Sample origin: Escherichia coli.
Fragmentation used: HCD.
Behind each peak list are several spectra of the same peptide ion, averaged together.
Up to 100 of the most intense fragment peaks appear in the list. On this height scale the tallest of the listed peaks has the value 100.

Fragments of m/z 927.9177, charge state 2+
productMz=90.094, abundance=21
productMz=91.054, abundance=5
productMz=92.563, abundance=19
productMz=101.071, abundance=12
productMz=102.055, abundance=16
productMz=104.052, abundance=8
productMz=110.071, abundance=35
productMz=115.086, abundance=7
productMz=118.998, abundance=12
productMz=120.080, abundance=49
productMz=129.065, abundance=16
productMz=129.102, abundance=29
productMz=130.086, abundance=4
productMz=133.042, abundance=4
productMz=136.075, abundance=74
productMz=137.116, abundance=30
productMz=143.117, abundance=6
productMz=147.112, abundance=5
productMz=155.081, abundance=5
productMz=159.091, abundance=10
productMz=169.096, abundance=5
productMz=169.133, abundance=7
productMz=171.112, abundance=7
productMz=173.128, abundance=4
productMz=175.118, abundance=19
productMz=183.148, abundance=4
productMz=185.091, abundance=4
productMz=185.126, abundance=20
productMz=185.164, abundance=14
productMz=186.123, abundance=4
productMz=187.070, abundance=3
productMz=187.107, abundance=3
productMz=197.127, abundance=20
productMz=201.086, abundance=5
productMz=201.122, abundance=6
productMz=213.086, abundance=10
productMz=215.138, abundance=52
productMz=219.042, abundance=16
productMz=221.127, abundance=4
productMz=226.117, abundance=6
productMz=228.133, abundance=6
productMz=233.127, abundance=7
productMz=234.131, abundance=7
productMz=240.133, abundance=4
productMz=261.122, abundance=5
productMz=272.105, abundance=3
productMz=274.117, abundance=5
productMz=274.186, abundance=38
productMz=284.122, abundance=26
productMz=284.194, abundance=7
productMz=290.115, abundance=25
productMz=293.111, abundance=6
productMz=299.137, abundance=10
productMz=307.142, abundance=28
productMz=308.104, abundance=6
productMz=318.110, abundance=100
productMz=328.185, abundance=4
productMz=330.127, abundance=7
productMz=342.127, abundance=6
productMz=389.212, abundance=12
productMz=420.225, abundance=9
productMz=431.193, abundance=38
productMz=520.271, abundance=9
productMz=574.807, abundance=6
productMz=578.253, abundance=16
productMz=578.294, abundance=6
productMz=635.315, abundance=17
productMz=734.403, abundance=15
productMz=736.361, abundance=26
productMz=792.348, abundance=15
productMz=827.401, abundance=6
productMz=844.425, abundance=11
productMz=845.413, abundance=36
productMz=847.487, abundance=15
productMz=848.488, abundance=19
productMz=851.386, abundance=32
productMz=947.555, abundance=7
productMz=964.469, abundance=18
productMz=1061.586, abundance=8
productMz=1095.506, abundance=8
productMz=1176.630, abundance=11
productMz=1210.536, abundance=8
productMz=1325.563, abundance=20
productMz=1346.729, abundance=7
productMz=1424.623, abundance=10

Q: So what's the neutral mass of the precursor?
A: Multiplying (m/z − 1.00728) by 2 gives a neutral mass of 1853.821 Da.

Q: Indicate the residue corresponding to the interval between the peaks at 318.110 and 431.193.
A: With a residue mass of 113.084, leucine or isoleucine (L/I) matches the gap of 113.083.

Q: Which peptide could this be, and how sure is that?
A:
1) DCVLVDDMIDTGGTLC(cam)K (0.99)

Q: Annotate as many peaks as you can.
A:
- 147.11: y1
- 307.14: y2
- 420.23: y3
- 578.29: y5
- 635.32: y6
- 736.36: y7
- 851.39: y8
- 964.47: y9
- 1095.51: y10
- 1210.54: y11
- 1325.56: y12
- 1424.62: y13
- 219.04: b2
- 318.11: b3
- 431.19: b4
- 129.10: y1-H2O
- 130.09: y1-NH3
- 290.12: a3
- 328.19: internal LVD
- 330.13: internal VDD
- 104.05: Imm-M
- 133.04: Imm-C(cam)

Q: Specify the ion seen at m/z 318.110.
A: The annotation at m/z 318.110 is b3, which stands for the first 3 residues (DCV), charge 1+.

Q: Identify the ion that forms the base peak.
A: That peak, m/z 318.110, is b3: the first 3 residues (DCV), charge 1+.

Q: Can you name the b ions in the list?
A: b2, b3 and b4.